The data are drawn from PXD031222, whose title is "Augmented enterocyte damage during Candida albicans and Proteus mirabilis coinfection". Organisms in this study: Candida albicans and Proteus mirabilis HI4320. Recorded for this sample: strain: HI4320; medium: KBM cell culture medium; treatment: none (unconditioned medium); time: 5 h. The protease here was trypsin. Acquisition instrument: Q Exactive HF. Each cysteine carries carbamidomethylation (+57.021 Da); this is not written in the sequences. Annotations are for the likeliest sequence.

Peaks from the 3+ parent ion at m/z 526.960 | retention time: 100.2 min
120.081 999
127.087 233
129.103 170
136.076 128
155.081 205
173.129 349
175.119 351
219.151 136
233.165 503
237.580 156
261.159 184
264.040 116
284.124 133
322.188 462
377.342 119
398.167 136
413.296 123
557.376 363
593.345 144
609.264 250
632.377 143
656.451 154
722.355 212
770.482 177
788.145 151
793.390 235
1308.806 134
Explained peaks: 120.08 immonium F; 136.08 immonium Y; 175.12 y1; 322.19 y2; 593.35 y5; 632.38 b6
Best hit: KGIGYLPQEASIFR (prob. 0.90)
Protein match: Lipopolysaccharide export system ATP-binding protein LptB (PMI3649, B4EXJ9)
Location: 78-91
Protein's organism: Proteus mirabilis
Neutral mass: 1577.858 Da
Stretches of unproven order: K1-L6, P7-E9, A10-I12